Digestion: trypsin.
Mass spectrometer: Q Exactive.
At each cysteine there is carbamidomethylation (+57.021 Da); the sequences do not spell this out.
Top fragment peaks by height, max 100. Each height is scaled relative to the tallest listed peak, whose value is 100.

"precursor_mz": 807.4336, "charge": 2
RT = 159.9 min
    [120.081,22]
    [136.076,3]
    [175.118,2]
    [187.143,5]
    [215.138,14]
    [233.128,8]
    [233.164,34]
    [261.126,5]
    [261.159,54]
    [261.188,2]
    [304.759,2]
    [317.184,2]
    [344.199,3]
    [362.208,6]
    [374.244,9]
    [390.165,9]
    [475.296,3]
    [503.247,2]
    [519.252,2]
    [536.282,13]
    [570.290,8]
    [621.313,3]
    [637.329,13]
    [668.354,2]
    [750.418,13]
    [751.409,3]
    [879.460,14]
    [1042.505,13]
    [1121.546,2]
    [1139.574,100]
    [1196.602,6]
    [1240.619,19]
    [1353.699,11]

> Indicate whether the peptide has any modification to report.
No modification to report.

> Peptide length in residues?
A total of 13 residues.

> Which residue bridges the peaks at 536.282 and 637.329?
Here the gap is 101.047, a match for threonine (T) with its residue mass of 101.048.

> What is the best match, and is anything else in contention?
1. LFLTPYELTPTYR	near certain

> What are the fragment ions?
1139.574 (y9) | 261.159 (b2) | 233.164 (a2) | 120.081 (imm. F) | 1240.619 (y10) | 879.460 (y7) | 215.138 (LT internal) | 637.329 (y5) | 1042.505 (y8) | 750.418 (y6) | 536.282 (y4) | 1353.699 (y11) | 390.165 (PYE internal) | 374.244 (b3) | 570.290 (y9++) | 362.208 (FLT internal) | 187.143 (LT-CO internal) | 475.296 (b4) | 344.199 (FLT-H2O internal) | 136.076 (imm. Y) | 1121.546 (y9-H2O) | 175.118 (y1) | 668.354 (y11-H2O++) | 503.247 (PYEL internal) | 519.252 (y4-NH3)

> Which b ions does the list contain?
b2, b3 and b4.